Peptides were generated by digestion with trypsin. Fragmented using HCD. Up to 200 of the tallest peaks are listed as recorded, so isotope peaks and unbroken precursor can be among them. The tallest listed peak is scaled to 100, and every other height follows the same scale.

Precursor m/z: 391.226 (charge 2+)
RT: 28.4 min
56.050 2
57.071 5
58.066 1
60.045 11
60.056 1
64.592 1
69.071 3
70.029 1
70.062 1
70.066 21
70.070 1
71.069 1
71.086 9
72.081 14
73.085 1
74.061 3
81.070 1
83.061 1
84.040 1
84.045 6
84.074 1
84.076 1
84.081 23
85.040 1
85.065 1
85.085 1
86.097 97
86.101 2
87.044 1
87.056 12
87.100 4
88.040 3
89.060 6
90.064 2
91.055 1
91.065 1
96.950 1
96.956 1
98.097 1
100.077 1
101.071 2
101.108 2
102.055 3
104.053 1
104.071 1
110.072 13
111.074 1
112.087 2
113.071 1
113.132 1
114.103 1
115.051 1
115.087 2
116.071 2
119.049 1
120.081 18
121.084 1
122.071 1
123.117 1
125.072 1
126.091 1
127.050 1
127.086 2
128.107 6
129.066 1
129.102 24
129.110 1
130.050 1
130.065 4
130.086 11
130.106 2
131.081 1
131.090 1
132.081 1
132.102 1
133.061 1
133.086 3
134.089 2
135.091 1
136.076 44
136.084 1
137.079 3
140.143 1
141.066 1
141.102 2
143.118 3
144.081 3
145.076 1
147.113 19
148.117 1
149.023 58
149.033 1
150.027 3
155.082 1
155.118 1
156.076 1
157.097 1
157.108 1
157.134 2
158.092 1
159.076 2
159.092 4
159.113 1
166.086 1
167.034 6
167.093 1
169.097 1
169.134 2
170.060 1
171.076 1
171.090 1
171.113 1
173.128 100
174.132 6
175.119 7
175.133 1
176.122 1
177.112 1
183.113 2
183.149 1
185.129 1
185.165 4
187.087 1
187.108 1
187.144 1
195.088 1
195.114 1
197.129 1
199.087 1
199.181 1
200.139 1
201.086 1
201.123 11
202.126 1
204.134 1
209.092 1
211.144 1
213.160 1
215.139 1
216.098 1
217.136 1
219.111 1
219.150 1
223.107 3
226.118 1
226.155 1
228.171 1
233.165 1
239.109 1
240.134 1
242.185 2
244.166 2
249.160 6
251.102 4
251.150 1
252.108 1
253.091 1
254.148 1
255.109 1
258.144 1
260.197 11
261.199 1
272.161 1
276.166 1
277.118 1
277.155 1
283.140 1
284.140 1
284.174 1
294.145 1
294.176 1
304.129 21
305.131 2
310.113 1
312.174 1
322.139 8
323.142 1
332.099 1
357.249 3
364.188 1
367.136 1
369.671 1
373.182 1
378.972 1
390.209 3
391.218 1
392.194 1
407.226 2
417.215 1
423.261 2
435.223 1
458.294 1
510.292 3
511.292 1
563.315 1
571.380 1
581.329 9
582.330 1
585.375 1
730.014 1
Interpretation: SLASYIK
Confidence in the match: 98%
Modified residues: none
Molecular formula: C36H60N8O11
Intensity explained: 58%
Residues the ladder does not order: S1-L2
Fragment ions: 60.045 -> a1 | 84.081 -> immonium K-NH3 | 85.085 -> immonium K-NH3 13C | 86.097 -> immonium L/I | 101.108 -> immonium K | 129.102 -> y1-H2O | 130.086 -> y1-NH3 | 131.081 -> internal-AS-CO | 131.090 -> y1-NH3 13C | 136.076 -> immonium Y | 137.079 -> immonium Y 13C | 141.066 -> internal-AS-H2O | 147.113 -> y1 | 148.117 -> y1 13C | 157.134 -> internal-LA-CO | 159.076 -> internal-AS | 173.128 -> a2 | 174.132 -> a2 13C | 183.113 -> b2-H2O | 185.129 -> internal-LA | 201.123 -> b2 | 202.126 -> b2 13C | 223.107 -> internal-SY-CO | 242.185 -> y2-H2O | 244.166 -> a3 | 249.160 -> internal-YI-CO | 251.102 -> internal-SY | 252.108 -> internal-SY 13C | 254.148 -> b3-H2O | 260.197 -> y2 | 261.199 -> y2 13C | 272.161 -> b3 | 277.155 -> internal-YI | 304.129 -> internal-ASY-H2O | 305.131 -> internal-ASY-H2O 13C | 322.139 -> internal-ASY | 323.142 -> internal-ASY 13C | 364.188 -> internal-SYI | 423.261 -> y3 | 435.223 -> internal-LASY | 510.292 -> y4 | 511.292 -> y4 13C | 563.315 -> y5-H2O | 581.329 -> y5 | 582.330 -> y5 13C